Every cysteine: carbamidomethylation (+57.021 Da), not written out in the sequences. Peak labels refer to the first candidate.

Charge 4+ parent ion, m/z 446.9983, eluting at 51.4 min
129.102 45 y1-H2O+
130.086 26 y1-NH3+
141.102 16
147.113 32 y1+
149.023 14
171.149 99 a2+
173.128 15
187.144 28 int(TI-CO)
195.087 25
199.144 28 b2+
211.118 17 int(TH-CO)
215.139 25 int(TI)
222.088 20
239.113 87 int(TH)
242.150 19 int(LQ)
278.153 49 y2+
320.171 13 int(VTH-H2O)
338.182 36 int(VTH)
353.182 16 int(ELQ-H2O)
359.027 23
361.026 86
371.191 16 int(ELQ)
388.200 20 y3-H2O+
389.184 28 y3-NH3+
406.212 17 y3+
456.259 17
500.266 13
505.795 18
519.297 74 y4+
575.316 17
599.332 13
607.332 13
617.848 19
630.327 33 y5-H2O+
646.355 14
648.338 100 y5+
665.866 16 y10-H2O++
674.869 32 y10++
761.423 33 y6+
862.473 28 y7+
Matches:
- VVTHPFK(+114.04)TIELQMK - very high, 99%
Error: -0.8 ppm; Share of listed intensity explained: 74%; Cleavages seen: 9 of 13; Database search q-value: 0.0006

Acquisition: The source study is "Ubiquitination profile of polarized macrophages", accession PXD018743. Biological source: Mus musculus. Conditions of this sample: material: macrophages; treatment: lipopolysaccharide; extract: K-ε-GG ubiquitin remnant peptide enrichment. For digestion, trypsin was used. Recorded with HCD fragmentation (instrument: Q Exactive).